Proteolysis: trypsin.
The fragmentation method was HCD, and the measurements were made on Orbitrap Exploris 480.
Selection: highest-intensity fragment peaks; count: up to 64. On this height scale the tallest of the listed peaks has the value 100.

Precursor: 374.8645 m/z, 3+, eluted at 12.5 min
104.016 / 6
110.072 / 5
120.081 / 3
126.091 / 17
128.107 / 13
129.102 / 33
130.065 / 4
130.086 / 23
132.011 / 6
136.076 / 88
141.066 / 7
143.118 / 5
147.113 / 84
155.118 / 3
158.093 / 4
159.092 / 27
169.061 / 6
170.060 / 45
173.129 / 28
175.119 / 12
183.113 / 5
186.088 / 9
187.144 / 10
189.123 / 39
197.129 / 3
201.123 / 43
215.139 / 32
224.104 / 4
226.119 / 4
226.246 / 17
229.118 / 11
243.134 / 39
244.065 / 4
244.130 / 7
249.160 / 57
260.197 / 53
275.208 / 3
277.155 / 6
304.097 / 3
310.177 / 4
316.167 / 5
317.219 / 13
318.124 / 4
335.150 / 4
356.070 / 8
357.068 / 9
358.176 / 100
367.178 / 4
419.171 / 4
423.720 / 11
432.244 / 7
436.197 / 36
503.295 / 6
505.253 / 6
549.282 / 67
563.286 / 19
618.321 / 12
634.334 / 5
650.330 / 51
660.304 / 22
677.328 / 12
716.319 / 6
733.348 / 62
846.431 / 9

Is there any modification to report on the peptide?
The answer is no.

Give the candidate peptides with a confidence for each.
#1 IYIDDNNKK | 0.99

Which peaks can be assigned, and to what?
147.113: y1; 275.208: y2; 503.295: y4; 618.321: y5; 733.348: y6; 367.178: y6++; 846.431: y7; 423.720: y7++; 505.253: y8++; 277.155: b2; 129.102: y1-H2O; 130.086: y1-NH3; 358.176: y6-H2O++; 716.319: b6-H2O; 249.160: a2; 136.076: imm. Y
Apparently also in the isolation window: ANMDGLK [z=2] - 186.088: b2; 260.197: y2; 317.219: y3; 432.244: y4; 563.286: y5; 677.328: y6